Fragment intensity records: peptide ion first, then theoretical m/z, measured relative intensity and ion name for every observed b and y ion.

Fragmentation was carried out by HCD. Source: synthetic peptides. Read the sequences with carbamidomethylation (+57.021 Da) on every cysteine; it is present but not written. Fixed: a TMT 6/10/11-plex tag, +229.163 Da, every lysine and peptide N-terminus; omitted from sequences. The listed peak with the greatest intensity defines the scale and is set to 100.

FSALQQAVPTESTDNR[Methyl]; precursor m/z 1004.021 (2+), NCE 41
303.178=100% = y2
535.308=60% = b3
464.271=50% = b2
377.239=37% = b1
189.135=31% = y1
648.392=30% = b4
776.450=23% = b5
904.509=18% = b6
975.546=12% = b7
933.427=11% = y8
606.284=10% = y5
418.204=3% = y3
519.252=2% = y4
1032.496=2% = y9
1074.615=2% = b8
1103.533=2% = y10
735.327=1% = y6

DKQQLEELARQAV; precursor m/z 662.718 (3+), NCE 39
479.790=100% = b4²⁺
665.374=94% = b7²⁺
345.197=69% = b1
600.853=56% = b6²⁺
415.760=46% = b3²⁺
536.332=39% = b5²⁺
721.916=31% = b8²⁺
351.731=25% = b2²⁺
821.478=24% = y12²⁺
786.447=21% = y7
757.435=20% = b9²⁺
118.086=19% = y1
544.320=15% = y5
1028.573=14% = y9
473.283=12% = y4
189.123=11% = y2
1156.632=6% = y10
1284.691=6% = y11
317.182=5% = y3
835.486=4% = b10²⁺
830.514=3% = b3
899.515=3% = b11²⁺
958.572=3% = b4
702.455=2% = b2
1329.741=2% = b7

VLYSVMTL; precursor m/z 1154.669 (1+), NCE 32
692.418=100% = b4
442.323=90% = b2
329.239=72% = b1
605.386=71% = b3
791.486=69% = b5
922.527=48% = b6
1023.575=19% = b7
364.190=4% = y3
233.150=2% = y2

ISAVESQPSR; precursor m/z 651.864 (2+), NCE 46
175.119=100% = y1
501.323=95% = b3
600.392=76% = b4
343.254=55% = b1
430.286=54% = b2
574.294=54% = y5
729.434=53% = b5
359.204=41% = y3
960.474=30% = y9
816.466=15% = b6
873.442=9% = y8
802.405=8% = y7
703.337=7% = y6
487.262=5% = y4
944.525=5% = b7
262.151=3% = y2

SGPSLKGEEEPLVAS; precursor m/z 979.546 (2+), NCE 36
736.904=100% = b10²⁺
785.430=86% = b11²⁺
841.972=80% = b12²⁺
672.382=52% = b9²⁺
891.506=27% = b13²⁺
607.861=26% = b8²⁺
317.202=19% = b1
374.224=13% = b2
671.393=8% = b5
927.025=8% = b14²⁺
486.292=7% = y5
558.308=5% = b4
1028.651=5% = b6
1472.800=5% = b10
1343.757=4% = b9
177.087=3% = y2
543.340=3% = b7²⁺
1214.714=3% = b8
276.155=2% = y3
1287.699=2% = y10

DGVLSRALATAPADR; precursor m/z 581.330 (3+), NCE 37
175.119=100% = y1
784.436=66% = b14²⁺
699.397=41% = y14²⁺
642.877=40% = b11²⁺
701.358=29% = y7
429.256=26% = b6²⁺
630.321=25% = y6
501.287=24% = b3
607.359=24% = b10²⁺
458.236=21% = y4
614.371=21% = b4
345.197=15% = b1
885.479=15% = y9
529.273=14% = y5
726.922=11% = b13²⁺
814.442=11% = y8
521.316=8% = b8²⁺
556.835=7% = b9²⁺
621.352=6% = y12²⁺
229.622=4% = y4²⁺
464.774=4% = b7²⁺
691.404=4% = b12²⁺
402.219=3% = b2
564.810=3% = y11²⁺
290.146=2% = y2
670.886=2% = y13²⁺
361.183=1% = y3
1284.747=1% = b11

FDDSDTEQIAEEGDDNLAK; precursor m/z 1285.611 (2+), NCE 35
809.352=100% = b5
607.292=97% = b3
376.276=93% = y1
1167.500=89% = b8
674.440=71% = y4
1290.637=59% = y10
447.313=58% = y2
492.266=56% = b2
1039.442=54% = b7
789.467=52% = y5
1280.584=45% = b9
961.515=40% = y7
1090.558=30% = y8
1351.621=27% = b10
1480.664=25% = b11
1219.600=24% = y9
560.397=20% = y3
1403.722=19% = y11
377.239=17% = b1
910.399=16% = b6
1609.707=15% = b12
694.325=14% = b4
1761.870=14% = y14
1896.782=10% = b15
904.494=8% = y6
1531.780=8% = y12
1781.755=8% = b14
1963.929=7% = y16

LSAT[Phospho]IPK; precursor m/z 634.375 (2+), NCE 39
473.328=100% = y2
343.254=28% = b1
376.276=22% = y1
430.286=16% = b2
586.413=14% = y3
501.323=11% = b3

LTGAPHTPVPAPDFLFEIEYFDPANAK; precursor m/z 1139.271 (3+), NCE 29
729.446=100% = y5
1010.541=58% = b17²⁺
1103.641=38% = b9
1131.604=38% = b19²⁺
991.541=32% = y7
1283.647=32% = y9
844.473=31% = y6
1067.083=29% = b18²⁺
1154.604=29% = y8
872.485=28% = b15²⁺
907.520=25% = b7
946.019=20% = b16²⁺
552.324=18% = b9²⁺
1213.136=18% = b20²⁺
1344.183=17% = b22²⁺
572.361=16% = b4
815.943=15% = b14²⁺
1396.731=15% = y10
376.276=13% = y1
806.472=13% = b6
1271.731=13% = b11
742.409=11% = b13²⁺
636.369=10% = b11²⁺
1525.774=10% = y11
454.264=9% = b7²⁺
447.313=8% = y2
1672.842=7% = y12
561.356=6% = y3
1157.086=6% = y18²⁺
1286.670=6% = b21²⁺
343.254=4% = b1
365.226=4% = y5²⁺
403.740=3% = b6²⁺
632.393=3% = y4
1255.146=3% = y20²⁺
1483.811=3% = b13
1630.879=3% = b14
1743.963=3% = b15
444.302=2% = b2
501.323=2% = b3
502.790=2% = b8²⁺
600.851=2% = b10²⁺
1305.670=2% = y21²⁺
642.327=1% = y9²⁺
669.413=1% = b5
1073.041=1% = y16²⁺

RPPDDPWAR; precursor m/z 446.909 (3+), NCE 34
405.719=100% = b5²⁺
529.288=55% = y4
348.206=28% = b4²⁺
175.119=10% = y1
547.285=6% = b7²⁺
265.148=5% = y4²⁺
432.235=5% = y3
582.804=4% = b8²⁺
644.315=4% = y5
246.156=3% = y2
454.245=3% = b6²⁺
477.227=2% = y8²⁺
386.271=1% = b1
759.342=1% = y6

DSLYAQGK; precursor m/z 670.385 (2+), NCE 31
795.456=100% = y5
545.313=91% = b3
907.472=91% = b6
632.393=90% = y4
708.377=89% = b4
779.414=80% = b5
995.572=78% = y7
345.197=51% = b1
376.276=50% = y1
433.297=44% = y2
561.356=38% = y3
432.229=35% = b2
908.540=24% = y6